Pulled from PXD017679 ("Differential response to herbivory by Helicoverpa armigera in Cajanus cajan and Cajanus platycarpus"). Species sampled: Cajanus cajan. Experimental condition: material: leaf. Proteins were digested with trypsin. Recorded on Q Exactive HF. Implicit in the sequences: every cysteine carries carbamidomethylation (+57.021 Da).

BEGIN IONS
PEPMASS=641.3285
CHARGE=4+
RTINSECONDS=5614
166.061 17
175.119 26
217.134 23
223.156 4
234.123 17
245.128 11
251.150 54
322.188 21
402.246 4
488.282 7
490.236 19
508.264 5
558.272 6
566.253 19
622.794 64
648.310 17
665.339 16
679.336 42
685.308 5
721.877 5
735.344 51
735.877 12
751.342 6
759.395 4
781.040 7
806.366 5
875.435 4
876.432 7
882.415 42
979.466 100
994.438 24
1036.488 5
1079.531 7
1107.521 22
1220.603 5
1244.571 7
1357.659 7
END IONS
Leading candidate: IHAWVQEHGGELIIPFSCALER
Estimated confidence: 0.99
Alternative assignments: none
Molecular formula: C116H176N32O32S
Theoretical neutral mass: 2561.2849 Da
Error: -0.0 ppm
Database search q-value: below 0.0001
Protein: Obg-like ATPase 1 (KK1_017023, A0A151T625)
Order not fixed by the main ion series: I1-H2, V5-G10, A19-E21
Peaks accounted for: 175.119: y1; 488.282: y4; 648.310: y5; 735.344: y6; 882.415: y7; 979.466: y8; 490.236: y8(2+); 251.150: b2; 322.188: b3; 508.264: b4; 558.272: b10(2+); 1244.571: b11; 622.794: b11(2+); 1357.659: b12; 679.336: b12(2+); 735.877: b13(2+); 223.156: a2; 217.134: int. PF-CO; 245.128: int. PF